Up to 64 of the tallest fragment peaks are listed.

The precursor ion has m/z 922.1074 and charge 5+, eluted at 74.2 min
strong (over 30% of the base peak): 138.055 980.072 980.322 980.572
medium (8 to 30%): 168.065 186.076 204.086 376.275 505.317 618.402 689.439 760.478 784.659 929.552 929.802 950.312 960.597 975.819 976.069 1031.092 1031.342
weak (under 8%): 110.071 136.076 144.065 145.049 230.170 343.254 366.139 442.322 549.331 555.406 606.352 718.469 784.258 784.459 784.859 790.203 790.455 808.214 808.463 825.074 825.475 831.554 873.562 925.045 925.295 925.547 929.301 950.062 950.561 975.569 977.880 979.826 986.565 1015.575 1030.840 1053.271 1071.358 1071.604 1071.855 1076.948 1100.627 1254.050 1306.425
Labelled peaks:
980.32  Y1^4 isotope
980.57  Y1^4 2nd isotope
980.07  Y1^4
138.06  HexNAc fragment oxonium
204.09  HexNAc oxonium
168.07  HexNAc-2H2O oxonium
505.32  y2
929.55  Y0^4 isotope
929.80  Y0^4 2nd isotope
376.28  y1
1031.09  Y2^4 isotope
689.44  y4
618.40  y3
760.48  y5
186.08  HexNAc-H2O oxonium
1031.34  Y2^4 2nd isotope
960.60  b6
784.66  Y1^5 2nd isotope
1071.60  Y3^4 isotope
230.17  tag ion
1071.86  Y3^4 2nd isotope
929.30  Y0^4
784.46  Y1^5 isotope
110.07  imm(H)
1030.84  Y2^4
366.14  HexHexNAc oxonium
873.56  y6
784.26  Y1^5
718.47  b4
606.35  b8^2
1306.43  Y1^3
136.08  imm(Y)
555.41  b3
784.86  Y1^5 3rd isotope
831.55  b5
1071.36  Y3^4
549.33  b7^2
343.25  b1
442.32  b2
144.07  HexNAc fragment oxonium
Matches:
1. [TMT6plex]-LVLYLEHNLEK[TMT6plex]NSTK[TMT6plex]EEILAALEK[TMT6plex] with an N-glycan of about 892 Da, composition not settled | 90%

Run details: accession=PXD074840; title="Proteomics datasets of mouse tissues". Sample species: Mus musculus. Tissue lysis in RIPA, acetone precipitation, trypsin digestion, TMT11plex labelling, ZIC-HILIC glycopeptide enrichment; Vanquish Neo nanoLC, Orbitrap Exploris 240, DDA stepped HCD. Sample details: strain: C57BL/6N; sex: male and female mixed in TMT set. Proteolysis: trypsin. Peptides were fragmented with HCD and the spectra were recorded on Orbitrap Exploris 240.